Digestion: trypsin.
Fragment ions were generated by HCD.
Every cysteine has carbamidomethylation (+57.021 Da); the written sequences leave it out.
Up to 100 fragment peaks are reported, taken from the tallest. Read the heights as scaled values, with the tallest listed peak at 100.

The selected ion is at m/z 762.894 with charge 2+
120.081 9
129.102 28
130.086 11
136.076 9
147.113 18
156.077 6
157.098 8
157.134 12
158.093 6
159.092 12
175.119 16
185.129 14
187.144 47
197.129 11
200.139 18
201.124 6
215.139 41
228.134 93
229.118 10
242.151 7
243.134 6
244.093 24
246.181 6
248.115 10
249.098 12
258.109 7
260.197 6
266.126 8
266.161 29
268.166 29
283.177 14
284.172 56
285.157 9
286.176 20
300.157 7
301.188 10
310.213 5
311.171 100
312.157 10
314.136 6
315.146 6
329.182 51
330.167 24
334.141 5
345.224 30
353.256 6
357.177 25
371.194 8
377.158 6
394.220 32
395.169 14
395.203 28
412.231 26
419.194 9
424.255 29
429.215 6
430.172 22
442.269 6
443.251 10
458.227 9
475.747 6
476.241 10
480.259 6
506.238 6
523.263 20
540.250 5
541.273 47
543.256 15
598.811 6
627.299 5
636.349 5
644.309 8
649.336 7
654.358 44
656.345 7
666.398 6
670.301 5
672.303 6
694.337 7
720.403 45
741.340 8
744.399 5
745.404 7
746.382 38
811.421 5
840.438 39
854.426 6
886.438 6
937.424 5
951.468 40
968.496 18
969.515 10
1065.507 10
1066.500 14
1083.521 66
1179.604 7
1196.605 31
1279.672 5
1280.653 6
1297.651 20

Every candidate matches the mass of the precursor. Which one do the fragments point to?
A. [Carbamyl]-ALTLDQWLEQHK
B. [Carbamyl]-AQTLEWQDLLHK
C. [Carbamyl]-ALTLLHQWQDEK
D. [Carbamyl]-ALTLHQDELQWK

A, namely [Carbamyl]-ALTLDQWLEQHK.

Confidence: 99%
Peak annotations: 147.113 [y(1)]; 284.172 [y(2)]; 412.231 [y(3)]; 541.273 [y(4)]; 654.358 [y(5)]; 840.438 [y(6)]; 968.496 [y(7)]; 1083.521 [y(8)]; 1196.605 [y(9)]; 598.811 [y(9)^2+]; 1297.651 [y(10)]; 649.336 [y(10)^2+]; 228.134 [b(2)]; 329.182 [b(3)]; 442.269 [b(4)]; 129.102 [y(1)-18]; 130.086 [y(1)-17]; 266.161 [y(2)-18]; 394.220 [y(3)-18]; 395.203 [y(3)-17]; 523.263 [y(4)-18]; 636.349 [y(5)-18]; 951.468 [y(7)-17]; 475.747 [y(7)-18^2+]; 476.241 [y(7)-17^2+]; 1065.507 [y(8)-18]; 1066.500 [y(8)-17]; 311.171 [b(3)-18]; 424.255 [b(4)-18]; 200.139 [a(2)]; 301.188 [a(3)]; 187.144 [int. LT-28]; 197.129 [int. LT-18]; 201.124 [int. LD-28]; 215.139 [int. LT]; 229.118 [int. LD]; 243.134 [int. LE]; 244.093 [int. DQ]; 258.109 [int. EQ]; 266.126 [int. QH]; 312.157 [int. TLD-18]; 315.146 [int. QW]; 330.167 [int. TLD]; 357.177 [int. LDQ]; 371.194 [int. LEQ]; 377.158 [int. EQH-18]; 395.169 [int. EQH]; 429.215 [int. WLE]; 430.172 [int. DQW]; 443.251 [int. LTLD]; 458.227 [int. TLDQ]; 543.256 [int. LDQW]; 159.092 [imm(W)]